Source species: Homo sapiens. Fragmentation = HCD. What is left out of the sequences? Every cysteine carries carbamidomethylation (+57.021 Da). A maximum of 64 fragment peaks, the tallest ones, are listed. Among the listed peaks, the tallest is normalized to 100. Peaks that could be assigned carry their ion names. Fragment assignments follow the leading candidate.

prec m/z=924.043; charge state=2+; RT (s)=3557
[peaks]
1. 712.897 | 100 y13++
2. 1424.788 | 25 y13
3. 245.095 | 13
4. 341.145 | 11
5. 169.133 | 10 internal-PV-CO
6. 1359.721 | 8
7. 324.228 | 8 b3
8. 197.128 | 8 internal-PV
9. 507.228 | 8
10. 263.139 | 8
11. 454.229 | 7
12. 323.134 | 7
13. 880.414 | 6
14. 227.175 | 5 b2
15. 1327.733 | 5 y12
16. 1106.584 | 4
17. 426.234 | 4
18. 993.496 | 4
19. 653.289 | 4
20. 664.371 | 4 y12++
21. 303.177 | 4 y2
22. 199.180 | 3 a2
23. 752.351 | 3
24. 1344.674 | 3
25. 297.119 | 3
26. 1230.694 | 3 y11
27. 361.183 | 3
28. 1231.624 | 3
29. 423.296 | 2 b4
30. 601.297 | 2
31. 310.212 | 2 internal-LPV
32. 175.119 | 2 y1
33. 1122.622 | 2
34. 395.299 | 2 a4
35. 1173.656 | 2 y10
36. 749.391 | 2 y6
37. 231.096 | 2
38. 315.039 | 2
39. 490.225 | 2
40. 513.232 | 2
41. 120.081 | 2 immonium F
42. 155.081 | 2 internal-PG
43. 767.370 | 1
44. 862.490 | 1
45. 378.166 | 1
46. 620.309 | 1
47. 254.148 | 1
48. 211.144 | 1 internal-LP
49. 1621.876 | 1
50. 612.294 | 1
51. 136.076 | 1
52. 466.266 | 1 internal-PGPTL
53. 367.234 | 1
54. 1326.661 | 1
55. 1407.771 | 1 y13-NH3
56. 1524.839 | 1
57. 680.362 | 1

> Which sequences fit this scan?
1) LLPVPPGPTLLAFVEQR, 99%

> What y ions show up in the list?
y1, y2, y6, y10, y11, y12 and y13.

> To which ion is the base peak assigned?
m/z 712.897 is due to y13++, that is, the last 13 residues (PPGPTLLAFVEQR), charge 2+.

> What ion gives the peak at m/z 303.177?
It is y2 at m/z 303.177: the last 2 residues (QR), charge 1+.

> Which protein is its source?
Sialidase-4 (NEU4, Q8WWR8), residues 27 to 43.